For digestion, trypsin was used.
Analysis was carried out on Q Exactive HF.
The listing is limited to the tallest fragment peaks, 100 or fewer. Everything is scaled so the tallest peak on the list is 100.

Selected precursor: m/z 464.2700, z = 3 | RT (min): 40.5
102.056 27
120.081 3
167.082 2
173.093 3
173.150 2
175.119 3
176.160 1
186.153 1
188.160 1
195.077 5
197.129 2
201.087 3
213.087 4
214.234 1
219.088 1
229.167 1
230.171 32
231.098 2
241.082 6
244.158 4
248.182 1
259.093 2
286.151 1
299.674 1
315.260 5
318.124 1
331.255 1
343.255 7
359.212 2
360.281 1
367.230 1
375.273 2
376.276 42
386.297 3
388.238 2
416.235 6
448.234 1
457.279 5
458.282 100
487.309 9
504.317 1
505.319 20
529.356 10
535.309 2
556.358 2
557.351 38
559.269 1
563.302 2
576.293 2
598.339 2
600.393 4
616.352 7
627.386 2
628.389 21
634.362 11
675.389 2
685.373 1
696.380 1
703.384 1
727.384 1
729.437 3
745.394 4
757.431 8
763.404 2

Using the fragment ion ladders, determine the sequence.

For precursor m/z 464.2700 and charge 3+: neutral mass 1389.788 Da.

Starting from water plus a proton (19.018), the y series reads from the C-terminus:
y1 376.276: +357.258 = K(+229.16)
y2 505.319: +129.043 = E
y3 634.362: +129.043 = E
y4 763.404: +129.042 = E
From the final y ion to the full peptide (MH+): 627.39 = an open gap

b series, read from the N-terminus, starting from a proton (1.007):
b1 343.255: +342.248 = L/I with the terminal +229.16
b2 458.282: +115.027 = D
b3 557.351: +99.069 = V
b4 628.389: +71.038 = A
b5 757.431: +129.042 = E
Last b -> MH+ - H2O (whole peptide): 615.35 = an open gap

The assignment is [+229.1629]-IDVAEEEK[+229.1629], and calculation gives its mass as 1389.776 Da. Caveat: nothing in these steps tells L from I.

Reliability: secure, 99%
Matched peaks: 102.06 = Imm-E, 173.09 = int(AE-CO), 201.09 = int(AE), 230.17 = intact tag, 231.10 = int(EE-CO), 241.08 = int(EE-H2O), 244.16 = y2-H2O++, 259.09 = int(EE), 315.26 = a1, 343.26 = b1, 376.28 = y1, 458.28 = b2, 487.31 = y2-H2O, 505.32 = y2, 529.36 = a3, 557.35 = b3, 600.39 = a4, 616.35 = y3-H2O, 628.39 = b4, 634.36 = y3, 729.44 = a5, 745.39 = y4-H2O, 757.43 = b5, 763.40 = y4